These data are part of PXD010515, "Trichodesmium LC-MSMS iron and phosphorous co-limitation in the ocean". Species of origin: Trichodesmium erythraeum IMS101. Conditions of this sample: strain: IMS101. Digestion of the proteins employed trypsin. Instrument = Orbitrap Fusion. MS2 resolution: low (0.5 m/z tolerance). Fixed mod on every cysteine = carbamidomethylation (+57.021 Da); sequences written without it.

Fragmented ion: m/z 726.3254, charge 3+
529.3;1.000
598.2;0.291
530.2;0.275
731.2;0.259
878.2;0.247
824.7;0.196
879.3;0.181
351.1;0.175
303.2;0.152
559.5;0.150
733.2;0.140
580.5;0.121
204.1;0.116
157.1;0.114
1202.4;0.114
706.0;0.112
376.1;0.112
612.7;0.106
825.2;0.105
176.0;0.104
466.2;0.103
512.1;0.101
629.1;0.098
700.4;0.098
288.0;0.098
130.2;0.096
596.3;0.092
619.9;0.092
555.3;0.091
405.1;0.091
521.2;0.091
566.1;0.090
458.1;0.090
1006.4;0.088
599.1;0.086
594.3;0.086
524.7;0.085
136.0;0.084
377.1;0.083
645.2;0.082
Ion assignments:
529.3,y4
530.2,y4 M+1
731.2,y6
878.2,y7
824.7,b15++
303.2,y2
157.1,y1-H2O
512.1,y4-NH3
288.0,b3-H2O
405.1,b4
1006.4,y9
136.0,imm. Y
ID: FTGVVYNEM[+15.9949]NGAFSDPEQR (90%)
Explained intensity: 46% | Cleavages seen: 6 of 18 | Protein: Peptidase M16C associated (Tery_1179, Q116N7) | Taxon: Trichodesmium erythraeum | Observed mass: 2175.954 Da | Order not shown by the fragments: F1-V4, V5-N10, G11-A12, S14-D15, P16-E17, Q18-R19